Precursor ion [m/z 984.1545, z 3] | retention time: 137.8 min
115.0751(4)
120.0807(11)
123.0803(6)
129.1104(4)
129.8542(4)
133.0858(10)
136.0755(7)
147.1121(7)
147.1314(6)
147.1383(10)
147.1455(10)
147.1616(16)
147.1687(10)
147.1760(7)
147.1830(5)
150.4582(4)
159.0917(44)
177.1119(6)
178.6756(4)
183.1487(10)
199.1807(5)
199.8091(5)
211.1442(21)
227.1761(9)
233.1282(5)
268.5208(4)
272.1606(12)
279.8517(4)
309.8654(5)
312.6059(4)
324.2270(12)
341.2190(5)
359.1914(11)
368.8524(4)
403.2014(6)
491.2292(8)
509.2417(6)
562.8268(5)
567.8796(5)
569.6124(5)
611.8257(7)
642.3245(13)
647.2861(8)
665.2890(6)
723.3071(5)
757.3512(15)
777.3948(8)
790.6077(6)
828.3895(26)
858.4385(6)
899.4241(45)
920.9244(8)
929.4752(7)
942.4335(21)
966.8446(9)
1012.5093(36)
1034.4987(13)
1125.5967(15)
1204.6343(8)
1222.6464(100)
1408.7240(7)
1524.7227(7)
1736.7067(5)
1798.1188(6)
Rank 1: SALMFNLQEPYFTWPLIAADGGYAFK (confidence 0.99)
Mods: none
Formula: C142H200N30O37S
Precursor error: +0.2 ppm
Cleavages seen: 13 of 25
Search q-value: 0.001
Source protein: Maltose/maltodextrin-binding periplasmic protein (malE, P0AEX9)
Taxon: Escherichia coli
Order taken from the database: S1-L3, F5-L7, Q8-E9, P10-T13, G21-F25
Peak annotations: {"1222.6464": "y12", "899.4241": "y9", "159.0917": "imm. W", "1012.5093": "y10", "828.3895": "y8", "211.1442": "int PL", "1125.5967": "y11", "757.3512": "y7", "642.3245": "y6", "1034.4987": "b9", "324.2270": "int PLI", "272.1606": "b3", "120.0807": "imm. F", "183.1487": "int PL-CO", "227.1761": "int LI", "777.3948": "b7", "1204.6343": "y12-H2O", "647.2861": "b6-NH3", "1408.7240": "y13", "611.8257": "y12^2", "136.0755": "imm. Y", "147.1121": "y1", "1524.7227": "b13-H2O", "509.2417": "int PYFT", "403.2014": "b4", "199.1807": "int LI-CO"}

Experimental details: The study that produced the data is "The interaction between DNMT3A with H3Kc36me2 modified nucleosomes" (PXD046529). Species sampled: Homo sapiens. Conditions of this sample: material: recombinant DNMT3A1 (1-427) in complex with H3Kc36me2 nucleosomes; treatment: EDC/sulfo-NHS cross-linking; extract: gel bands above DNMT3A1 1-427, tryptic digest. The peptides result from digestion with trypsin. Spectra were acquired on Orbitrap Fusion Lumos.